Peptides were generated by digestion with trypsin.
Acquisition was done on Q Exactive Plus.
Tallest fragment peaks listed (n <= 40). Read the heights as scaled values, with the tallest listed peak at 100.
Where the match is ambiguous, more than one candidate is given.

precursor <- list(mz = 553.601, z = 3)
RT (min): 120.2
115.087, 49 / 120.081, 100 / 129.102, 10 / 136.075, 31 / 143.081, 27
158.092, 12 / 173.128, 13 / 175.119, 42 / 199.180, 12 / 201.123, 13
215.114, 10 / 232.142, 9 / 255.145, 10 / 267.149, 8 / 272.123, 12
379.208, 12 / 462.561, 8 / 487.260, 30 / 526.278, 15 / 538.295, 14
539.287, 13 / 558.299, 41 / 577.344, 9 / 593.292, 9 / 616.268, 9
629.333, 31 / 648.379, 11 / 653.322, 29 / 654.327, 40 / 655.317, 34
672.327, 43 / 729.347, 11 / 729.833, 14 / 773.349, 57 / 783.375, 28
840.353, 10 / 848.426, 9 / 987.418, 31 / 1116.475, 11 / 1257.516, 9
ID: ISDGREAFQEFFGR (confident, 99%)
Share of listed intensity explained: 47%
Bonds covered: 10 of 13
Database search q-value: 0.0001
Order not shown by the fragments: G4-A7
Assigned peaks:
m/z 175.119: y1
m/z 232.142: y2
m/z 379.208: y3
m/z 526.278: y4
m/z 655.317: y5
m/z 783.375: y6
m/z 672.327: y11(2+)
m/z 729.833: y12(2+)
m/z 773.349: y13(2+)
m/z 201.123: b2
m/z 729.347: b7
m/z 158.092: y1-17
m/z 215.114: y2-17
m/z 173.128: a2
m/z 120.081: imm. F